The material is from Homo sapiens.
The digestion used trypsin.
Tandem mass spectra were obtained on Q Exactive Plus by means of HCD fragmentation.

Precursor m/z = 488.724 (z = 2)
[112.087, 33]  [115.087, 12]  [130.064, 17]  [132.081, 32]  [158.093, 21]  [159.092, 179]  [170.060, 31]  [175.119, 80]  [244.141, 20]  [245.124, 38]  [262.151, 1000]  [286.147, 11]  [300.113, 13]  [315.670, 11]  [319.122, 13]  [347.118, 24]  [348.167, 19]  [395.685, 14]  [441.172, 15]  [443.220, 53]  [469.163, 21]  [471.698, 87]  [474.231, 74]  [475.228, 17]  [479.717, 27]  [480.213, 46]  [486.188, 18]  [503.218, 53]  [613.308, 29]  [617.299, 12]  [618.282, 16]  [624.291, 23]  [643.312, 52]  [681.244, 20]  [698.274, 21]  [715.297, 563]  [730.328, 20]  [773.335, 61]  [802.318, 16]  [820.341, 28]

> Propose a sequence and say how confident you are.
1. WC(cam)RPDSR, 0.99

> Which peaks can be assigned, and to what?
112.087 is imm R-NH3 | 158.093 is y1-NH3 | 159.092 is imm W | 175.119 is y1 | 244.141 is y2-H2O | 245.124 is y2-NH3 | 262.151 is y2 | 315.670 is y5^2 | 319.122 is a2 | 347.118 is b2 | 395.685 is y6^2 | 474.231 is y4 | 475.228 is a3 | 479.717 is prec-H2O^2 | 480.213 is prec-NH3^2 | 486.188 is b3-NH3 | 503.218 is b3 | 613.308 is y5-NH3 | 698.274 is b5-NH3 | 715.297 is b5 | 773.335 is y6-NH3

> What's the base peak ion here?
m/z 262.151: y2, the last 2 residues (SR), charge 1+.

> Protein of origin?
Keratin-associated protein 1-5 (KRTAP1-5, Q9BYS1), residues 118 to 124.